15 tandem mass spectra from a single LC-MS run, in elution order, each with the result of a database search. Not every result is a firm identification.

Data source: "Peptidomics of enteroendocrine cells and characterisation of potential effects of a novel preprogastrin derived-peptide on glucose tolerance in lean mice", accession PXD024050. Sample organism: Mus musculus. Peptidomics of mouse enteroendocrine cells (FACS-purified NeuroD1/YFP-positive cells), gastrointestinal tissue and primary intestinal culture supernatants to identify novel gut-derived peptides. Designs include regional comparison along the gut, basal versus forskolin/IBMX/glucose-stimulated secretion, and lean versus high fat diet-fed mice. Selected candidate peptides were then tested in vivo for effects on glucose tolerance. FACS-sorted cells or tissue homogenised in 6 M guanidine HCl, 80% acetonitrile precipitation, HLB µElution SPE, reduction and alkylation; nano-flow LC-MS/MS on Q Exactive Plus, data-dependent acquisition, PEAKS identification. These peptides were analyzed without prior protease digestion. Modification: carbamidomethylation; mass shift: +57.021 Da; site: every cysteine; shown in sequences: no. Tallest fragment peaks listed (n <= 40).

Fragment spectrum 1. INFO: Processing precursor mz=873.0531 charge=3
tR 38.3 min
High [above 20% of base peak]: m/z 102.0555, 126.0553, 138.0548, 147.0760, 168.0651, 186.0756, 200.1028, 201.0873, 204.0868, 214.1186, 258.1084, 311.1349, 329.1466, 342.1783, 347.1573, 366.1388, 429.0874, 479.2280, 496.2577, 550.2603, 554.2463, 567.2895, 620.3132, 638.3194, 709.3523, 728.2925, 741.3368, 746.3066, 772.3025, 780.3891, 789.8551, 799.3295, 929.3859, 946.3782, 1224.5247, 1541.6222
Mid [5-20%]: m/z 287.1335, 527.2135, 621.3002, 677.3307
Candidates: no peptide assigned
Neutral mass: 2616.137 Da

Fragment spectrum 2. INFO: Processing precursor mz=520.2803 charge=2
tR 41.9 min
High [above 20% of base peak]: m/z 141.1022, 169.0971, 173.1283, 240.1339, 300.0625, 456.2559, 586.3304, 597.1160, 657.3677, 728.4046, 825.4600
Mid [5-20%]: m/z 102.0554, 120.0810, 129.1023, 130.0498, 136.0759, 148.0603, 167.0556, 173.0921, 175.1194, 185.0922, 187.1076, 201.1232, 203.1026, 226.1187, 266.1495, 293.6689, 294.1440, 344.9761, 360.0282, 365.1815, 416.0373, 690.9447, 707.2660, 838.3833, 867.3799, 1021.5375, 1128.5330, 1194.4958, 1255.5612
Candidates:
1) (ac)-ATPAAPASGVR, 0.98
Calculated monoisotopic mass: 1038.5458 Da
Precursor mass error: +0.2 ppm
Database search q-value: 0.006
Source protein: Protein YIPF3 (Yipf3, Q3UDR8)
Neutral mass: 1038.546 Da
Labelled peaks: y1 at 175.1194 | a2 at 187.1076 | int. PAA at 240.1339 | y6^2 at 293.6689 | b3-18 at 294.1440 | b4-18 at 365.1815 | y6 at 586.3304 | y7 at 657.3677 | y8 at 728.4046 | y9 at 825.4600

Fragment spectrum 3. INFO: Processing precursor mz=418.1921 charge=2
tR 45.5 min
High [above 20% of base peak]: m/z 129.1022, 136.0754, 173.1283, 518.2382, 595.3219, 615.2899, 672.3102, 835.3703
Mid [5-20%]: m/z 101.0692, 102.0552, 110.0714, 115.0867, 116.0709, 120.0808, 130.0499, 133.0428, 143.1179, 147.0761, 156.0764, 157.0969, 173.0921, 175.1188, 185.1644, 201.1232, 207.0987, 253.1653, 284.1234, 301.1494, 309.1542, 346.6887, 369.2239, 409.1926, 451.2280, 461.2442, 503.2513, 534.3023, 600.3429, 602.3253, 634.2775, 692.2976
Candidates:
1) YGPPGCGK, 0.85
2) another sequence or form, 0.15
Calculated monoisotopic mass: 834.3694 Da
Precursor mass error: +0.3 ppm
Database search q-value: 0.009
Neutral mass: 834.370 Da
Labelled peaks: y1-18 at 129.1022 | imm. C(cam) at 133.0428 | imm. Y at 136.0754 | int. GPPG at 309.1542 | precursor-18^2 at 409.1926 | y5 at 518.2382 | y6 at 615.2899 | y7 at 672.3102

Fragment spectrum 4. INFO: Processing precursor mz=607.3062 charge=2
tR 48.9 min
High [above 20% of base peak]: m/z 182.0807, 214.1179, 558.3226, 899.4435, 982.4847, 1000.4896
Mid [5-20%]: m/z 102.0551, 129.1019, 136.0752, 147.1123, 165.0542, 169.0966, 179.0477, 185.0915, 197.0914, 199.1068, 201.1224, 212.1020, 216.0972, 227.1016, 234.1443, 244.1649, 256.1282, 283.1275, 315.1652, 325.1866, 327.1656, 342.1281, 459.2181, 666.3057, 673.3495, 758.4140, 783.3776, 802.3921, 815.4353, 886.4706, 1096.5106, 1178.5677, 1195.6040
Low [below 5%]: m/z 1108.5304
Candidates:
1) VNTPEDPNLSK, 0.99
Calculated monoisotopic mass: 1212.5986 Da
Precursor mass error: -0.6 ppm
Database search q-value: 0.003
Source protein: Bifunctional epoxide hydrolase 2 (Ephx2, P34914)
Neutral mass: 1212.598 Da
Labelled peaks: imm. E at 102.0551 | y1-18 at 129.1019 | y1 at 147.1123 | b2-17 at 197.0914 | int. TP at 199.1068 | int. LS at 201.1224 | int. PN at 212.1020 | b2 at 214.1179 | int. NT at 216.0972 | int. PE at 227.1016 | y2 at 234.1443 | b3 at 315.1652 | int. PNL at 325.1866 | int. PED at 342.1281 | y5 at 558.3226 | int. PEDPNL at 666.3057 | y6 at 673.3495 | y7 at 802.3921 | y8 at 899.4435 | y9-18 at 982.4847 | y9 at 1000.4896

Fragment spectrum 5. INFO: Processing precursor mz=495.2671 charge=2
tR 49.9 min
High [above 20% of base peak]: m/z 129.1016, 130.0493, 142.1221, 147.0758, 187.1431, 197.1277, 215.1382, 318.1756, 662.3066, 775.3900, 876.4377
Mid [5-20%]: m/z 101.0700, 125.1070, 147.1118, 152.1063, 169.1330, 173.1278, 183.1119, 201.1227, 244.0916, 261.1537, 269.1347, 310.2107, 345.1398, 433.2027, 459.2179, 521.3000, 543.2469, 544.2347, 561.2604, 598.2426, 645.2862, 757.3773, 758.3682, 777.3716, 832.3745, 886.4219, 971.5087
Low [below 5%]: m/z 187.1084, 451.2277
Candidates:
1) LTITQDGNK, 0.99
Calculated monoisotopic mass: 988.5189 Da
Precursor mass error: +0.7 ppm
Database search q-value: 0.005
Source protein: Fatty acid-binding protein, intestinal (Fabp2, P55050)
Neutral mass: 988.520 Da
Labelled peaks: imm. Q at 101.0700 | y1-18 at 129.1016 | y1 at 147.1118 | a2 at 187.1431 | b2-18 at 197.1277 | b2 at 215.1382 | int. QD at 244.0916 | y2 at 261.1537 | b3-18 at 310.2107 | y3 at 318.1756 | int. TQD at 345.1398 | y4 at 433.2027 | y5-18 at 543.2469 | y5-17 at 544.2347 | y5 at 561.2604 | y6-17 at 645.2862 | y6 at 662.3066 | y7-18 at 757.3773 | y7-17 at 758.3682 | y7 at 775.3900 | y8 at 876.4377

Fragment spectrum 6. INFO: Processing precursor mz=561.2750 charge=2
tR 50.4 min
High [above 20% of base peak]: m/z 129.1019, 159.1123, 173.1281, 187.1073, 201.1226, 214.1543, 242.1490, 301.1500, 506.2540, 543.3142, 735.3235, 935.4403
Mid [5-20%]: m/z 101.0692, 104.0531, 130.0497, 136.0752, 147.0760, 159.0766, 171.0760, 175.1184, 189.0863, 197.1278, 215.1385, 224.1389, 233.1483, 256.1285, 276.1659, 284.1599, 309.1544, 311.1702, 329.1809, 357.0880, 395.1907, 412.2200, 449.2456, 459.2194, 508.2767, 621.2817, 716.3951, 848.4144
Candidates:
1) SVSLNDTETR, 0.99
Calculated monoisotopic mass: 1120.5360 Da
Precursor mass error: -0.5 ppm
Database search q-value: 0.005
Source protein: Vesicle-associated membrane protein-associated protein A (Vapa, Q9WV55)
Neutral mass: 1120.535 Da
Labelled peaks: a2 at 159.1123 | int. SL-28 at 173.1281 | y1 at 175.1184 | b2 at 187.1073 | int. SL at 201.1226 | b3-18 at 256.1285 | y2 at 276.1659 | y8-18^2 at 459.2194 | y4 at 506.2540 | y5 at 621.2817 | y6 at 735.3235 | y7 at 848.4144 | y8 at 935.4403

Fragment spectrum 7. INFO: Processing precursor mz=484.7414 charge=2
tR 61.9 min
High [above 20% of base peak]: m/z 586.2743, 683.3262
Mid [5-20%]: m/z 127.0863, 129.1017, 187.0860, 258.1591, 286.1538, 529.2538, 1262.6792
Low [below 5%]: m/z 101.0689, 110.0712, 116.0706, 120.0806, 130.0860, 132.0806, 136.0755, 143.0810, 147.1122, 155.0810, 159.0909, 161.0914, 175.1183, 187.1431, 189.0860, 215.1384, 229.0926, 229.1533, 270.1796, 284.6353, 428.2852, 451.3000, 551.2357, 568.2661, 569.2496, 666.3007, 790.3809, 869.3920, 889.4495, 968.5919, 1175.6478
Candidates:
1) VWPGPCRP, 0.95
Calculated monoisotopic mass: 967.4698 Da
Precursor mass error: -1.6 ppm
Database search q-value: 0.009
Source protein: Small proline-rich protein 2A1 (Sprr2a1, Q9CQK8)
Neutral mass: 967.468 Da
Labelled peaks: y1 at 116.0706 | int. PG-28 at 127.0863 | int. PG at 155.0810 | imm. W at 159.0909 | a2 at 258.1591 | b2 at 286.1538 | y4 at 529.2538 | int. PGPCR at 568.2661 | y5-17 at 569.2496 | y5 at 586.2743 | y6-17 at 666.3007 | y6 at 683.3262

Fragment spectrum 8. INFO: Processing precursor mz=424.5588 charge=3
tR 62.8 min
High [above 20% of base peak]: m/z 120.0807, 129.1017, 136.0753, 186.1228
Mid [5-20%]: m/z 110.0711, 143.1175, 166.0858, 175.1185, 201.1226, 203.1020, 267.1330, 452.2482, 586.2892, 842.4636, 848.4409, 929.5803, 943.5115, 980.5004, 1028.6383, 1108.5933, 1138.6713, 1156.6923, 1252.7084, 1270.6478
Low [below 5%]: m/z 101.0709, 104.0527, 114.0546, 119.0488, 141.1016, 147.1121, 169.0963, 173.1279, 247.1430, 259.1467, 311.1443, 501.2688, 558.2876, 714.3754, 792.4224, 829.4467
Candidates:
1) YKGKEDVGKTF, 0.95
Calculated monoisotopic mass: 1270.6558 Da
Precursor mass error: -0.9 ppm
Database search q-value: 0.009
Source protein: Protein RER1 (Rer1, Q9CQU3)
Neutral mass: 1270.655 Da
Labelled peaks: imm. F at 120.0807 | imm. Y at 136.0753 | y1 at 166.0858 | y2 at 267.1330 | y4 at 452.2482 | y9 at 980.5004 | y10 at 1108.5933

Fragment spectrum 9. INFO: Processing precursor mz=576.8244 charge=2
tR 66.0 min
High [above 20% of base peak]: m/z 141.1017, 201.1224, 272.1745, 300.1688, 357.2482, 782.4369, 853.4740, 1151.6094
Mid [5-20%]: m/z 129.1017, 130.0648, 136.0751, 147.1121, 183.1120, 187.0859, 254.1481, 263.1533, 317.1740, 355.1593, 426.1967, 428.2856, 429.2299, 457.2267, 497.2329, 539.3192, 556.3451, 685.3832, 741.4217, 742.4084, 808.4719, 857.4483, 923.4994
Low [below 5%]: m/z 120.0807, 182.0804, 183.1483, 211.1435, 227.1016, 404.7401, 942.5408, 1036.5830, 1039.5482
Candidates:
1) LWAPEQAPLK, 0.99
Calculated monoisotopic mass: 1151.6339 Da
Precursor mass error: +0.3 ppm
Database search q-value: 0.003
Source protein: Destrin (Dstn, Q9R0P5)
Neutral mass: 1151.634 Da
Labelled peaks: y1-18 at 129.1017 | y1 at 147.1121 | int. PL-28 at 183.1483 | int. PL at 211.1435 | int. PE at 227.1016 | a2 at 272.1745 | b2 at 300.1688 | int. PEQ at 355.1593 | y3 at 357.2482 | int. APEQ at 426.1967 | y4 at 428.2856 | y5-17 at 539.3192 | y5 at 556.3451 | y6 at 685.3832 | y7 at 782.4369 | y8 at 853.4740 | y9 at 1039.5482

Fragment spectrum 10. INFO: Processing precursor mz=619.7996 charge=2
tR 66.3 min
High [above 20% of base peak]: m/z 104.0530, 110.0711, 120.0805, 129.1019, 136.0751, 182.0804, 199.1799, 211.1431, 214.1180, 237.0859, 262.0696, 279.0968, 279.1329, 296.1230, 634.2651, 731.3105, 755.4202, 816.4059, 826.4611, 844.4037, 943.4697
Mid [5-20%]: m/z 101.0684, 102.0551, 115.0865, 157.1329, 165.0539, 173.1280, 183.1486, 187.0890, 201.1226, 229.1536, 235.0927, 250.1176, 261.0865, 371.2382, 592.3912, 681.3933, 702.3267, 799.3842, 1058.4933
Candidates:
1) MMKENPLVNY, 0.98
Calculated monoisotopic mass: 1237.5835 Da
Precursor mass error: +0.9 ppm
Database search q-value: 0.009
Source protein: Sulfotransferase 1B1 (Sult1b1, Q9QWG7)
Neutral mass: 1237.585 Da
Labelled peaks: imm. E at 102.0551 | imm. M at 104.0530 | imm. Y at 136.0751 | y1 at 182.0804 | a2 at 235.0927 | y2-17 at 279.0968 | y2 at 296.1230 | b5 at 634.2651 | a7 at 816.4059 | b7 at 844.4037 | b8 at 943.4697

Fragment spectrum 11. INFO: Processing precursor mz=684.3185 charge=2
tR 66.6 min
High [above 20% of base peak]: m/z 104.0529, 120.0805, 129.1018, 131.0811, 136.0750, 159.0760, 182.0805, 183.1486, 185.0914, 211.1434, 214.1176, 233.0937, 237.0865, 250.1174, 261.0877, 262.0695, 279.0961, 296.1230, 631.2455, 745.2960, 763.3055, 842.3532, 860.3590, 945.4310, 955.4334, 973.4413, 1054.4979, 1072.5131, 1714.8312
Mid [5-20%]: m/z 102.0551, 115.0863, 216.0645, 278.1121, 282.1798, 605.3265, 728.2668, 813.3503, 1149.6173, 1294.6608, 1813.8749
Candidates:
1) EMMKENPLVNY, 0.98
Calculated monoisotopic mass: 1366.6261 Da
Precursor mass error: -2.7 ppm
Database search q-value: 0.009
Source protein: Sulfotransferase 1B1 (Sult1b1, Q9QWG7)
Neutral mass: 1366.622 Da
Labelled peaks: a1 at 102.0551 | imm. M at 104.0529 | imm. Y at 136.0750 | y1 at 182.0805 | int. PL-28 at 183.1486 | int. PL at 211.1434 | int. VN at 214.1176 | a2 at 233.0937 | b2 at 261.0877 | y2-18 at 278.1121 | y2-17 at 279.0961 | y2 at 296.1230 | y5 at 605.3265 | b6-18 at 745.2960 | b6 at 763.3055 | b7-18 at 842.3532 | b7 at 860.3590 | b8-18 at 955.4334 | b8 at 973.4413 | b9-18 at 1054.4979 | b9 at 1072.5131

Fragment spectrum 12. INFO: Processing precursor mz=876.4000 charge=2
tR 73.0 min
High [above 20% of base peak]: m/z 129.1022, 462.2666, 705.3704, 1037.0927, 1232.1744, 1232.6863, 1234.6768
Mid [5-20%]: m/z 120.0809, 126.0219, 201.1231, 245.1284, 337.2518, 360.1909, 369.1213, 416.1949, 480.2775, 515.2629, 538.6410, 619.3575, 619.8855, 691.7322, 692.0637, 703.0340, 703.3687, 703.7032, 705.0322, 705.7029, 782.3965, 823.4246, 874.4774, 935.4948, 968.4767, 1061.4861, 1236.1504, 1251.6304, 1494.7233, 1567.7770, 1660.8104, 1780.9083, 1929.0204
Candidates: none found
Neutral mass: 1750.785 Da

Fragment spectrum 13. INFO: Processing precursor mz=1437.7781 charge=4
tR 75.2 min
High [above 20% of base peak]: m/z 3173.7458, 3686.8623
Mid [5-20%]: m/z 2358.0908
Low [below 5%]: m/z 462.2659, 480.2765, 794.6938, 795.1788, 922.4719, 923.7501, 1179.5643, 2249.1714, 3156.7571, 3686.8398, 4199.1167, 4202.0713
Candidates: no reliable match
Neutral mass: 5747.083 Da

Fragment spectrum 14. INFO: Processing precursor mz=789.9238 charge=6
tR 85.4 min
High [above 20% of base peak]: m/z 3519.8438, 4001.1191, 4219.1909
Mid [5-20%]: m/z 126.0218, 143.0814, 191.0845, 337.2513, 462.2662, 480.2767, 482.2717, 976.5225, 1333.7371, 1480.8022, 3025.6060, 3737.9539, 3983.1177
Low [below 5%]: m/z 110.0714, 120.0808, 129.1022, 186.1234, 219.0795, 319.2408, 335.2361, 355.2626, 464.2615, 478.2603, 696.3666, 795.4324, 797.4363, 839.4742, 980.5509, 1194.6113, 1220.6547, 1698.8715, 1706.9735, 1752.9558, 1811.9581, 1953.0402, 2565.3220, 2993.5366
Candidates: unassigned
Neutral mass: 4733.499 Da

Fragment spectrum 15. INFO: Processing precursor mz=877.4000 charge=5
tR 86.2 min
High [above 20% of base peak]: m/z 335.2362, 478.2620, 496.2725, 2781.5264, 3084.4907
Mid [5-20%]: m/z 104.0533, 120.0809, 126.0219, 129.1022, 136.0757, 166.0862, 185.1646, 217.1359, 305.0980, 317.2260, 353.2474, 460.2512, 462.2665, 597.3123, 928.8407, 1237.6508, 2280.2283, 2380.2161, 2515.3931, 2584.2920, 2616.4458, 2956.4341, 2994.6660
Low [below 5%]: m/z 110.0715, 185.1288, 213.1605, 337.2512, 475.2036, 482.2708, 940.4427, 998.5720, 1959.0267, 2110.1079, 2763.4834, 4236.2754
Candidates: none found
Neutral mass: 4381.964 Da